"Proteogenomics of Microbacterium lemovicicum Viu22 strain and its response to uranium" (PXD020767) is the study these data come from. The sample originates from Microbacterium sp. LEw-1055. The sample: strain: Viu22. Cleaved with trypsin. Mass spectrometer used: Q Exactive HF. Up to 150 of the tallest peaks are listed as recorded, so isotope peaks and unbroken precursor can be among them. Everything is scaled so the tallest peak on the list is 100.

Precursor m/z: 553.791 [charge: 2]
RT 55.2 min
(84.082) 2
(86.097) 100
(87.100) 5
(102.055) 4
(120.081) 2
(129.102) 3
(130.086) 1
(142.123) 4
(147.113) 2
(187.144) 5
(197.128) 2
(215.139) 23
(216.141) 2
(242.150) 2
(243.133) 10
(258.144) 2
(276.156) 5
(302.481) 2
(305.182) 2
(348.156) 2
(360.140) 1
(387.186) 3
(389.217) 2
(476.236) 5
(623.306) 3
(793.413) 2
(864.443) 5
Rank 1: IEAGLFAEEK
P(correct): 0.99
Chemical formula: C50H79N11O17 | Monoisotopic mass: 1105.5655 Da | Explained intensity: 91% | Bonds covered: 6 of 9 | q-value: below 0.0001 | Neutral mass: 1105.567 Da | Residues whose order the peaks leave open: I1-E2, G4-L5, A7-E8
Peak annotations:
| m/z | ion |
|---|---|
| 84.08 | immonium K-NH3 |
| 86.10 | immonium L/I |
| 87.10 | immonium L/I M+1 |
| 102.06 | immonium E |
| 120.08 | immonium F |
| 129.10 | y1-H2O |
| 130.09 | y1-NH3 |
| 147.11 | y1 |
| 215.14 | a2 |
| 216.14 | a2 M+1 |
| 242.15 | internal AGL |
| 243.13 | b2 |
| 258.14 | y2-H2O |
| 276.16 | y2 |
| 348.16 | internal FAE |
| 387.19 | y3-H2O |
| 389.22 | internal AGLF |
| 476.24 | y4 |
| 623.31 | y5 |
| 793.41 | y7 |
| 864.44 | y8 |